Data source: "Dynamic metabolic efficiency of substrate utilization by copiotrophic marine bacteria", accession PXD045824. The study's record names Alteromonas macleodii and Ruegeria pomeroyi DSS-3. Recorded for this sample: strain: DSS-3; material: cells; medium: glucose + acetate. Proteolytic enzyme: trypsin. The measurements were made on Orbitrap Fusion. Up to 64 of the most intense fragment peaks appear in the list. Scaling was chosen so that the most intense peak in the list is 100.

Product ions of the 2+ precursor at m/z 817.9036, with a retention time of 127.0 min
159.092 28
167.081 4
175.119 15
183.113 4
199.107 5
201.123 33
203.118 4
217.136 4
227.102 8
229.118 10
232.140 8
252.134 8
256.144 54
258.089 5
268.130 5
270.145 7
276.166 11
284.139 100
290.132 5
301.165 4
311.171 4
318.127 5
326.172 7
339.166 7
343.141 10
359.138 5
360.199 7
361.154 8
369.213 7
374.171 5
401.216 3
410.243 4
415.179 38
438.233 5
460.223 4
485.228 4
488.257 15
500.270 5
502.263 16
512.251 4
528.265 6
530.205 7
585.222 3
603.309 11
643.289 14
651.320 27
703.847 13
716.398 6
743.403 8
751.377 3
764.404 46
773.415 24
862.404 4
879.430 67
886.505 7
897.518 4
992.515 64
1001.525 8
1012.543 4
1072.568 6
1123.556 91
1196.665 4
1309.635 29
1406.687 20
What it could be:
* DIPWMIDLYQQGR (0.99)
Chemical formula: C74H111N19O21S | Mass error: +0.2 ppm | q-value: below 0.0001 | Protein's organism: Ruegeria pomeroyi | Precursor neutral mass: 1633.793 Da | Stretches of unproven order: D1-I2
Marked peaks:
- W immonium, 159.09
- y1, 175.12
- a2, 201.12
- b2, 229.12
- y2, 232.14
- internal PW-CO, 256.14
- internal PW, 284.14
- internal WM-CO, 290.13
- internal WM, 318.13
- b3, 326.17
- y3, 360.20
- internal PWM, 415.18
- y4, 488.26
- b4, 512.25
- internal IPWM, 528.27
- b5, 643.29
- y5, 651.32
- y11++, 703.85
- y12-H2O++, 751.38
- y6, 764.40
- y7-NH3, 862.40
- y7, 879.43
- y8, 992.52
- y9, 1123.56
- y10, 1309.64
- y11, 1406.69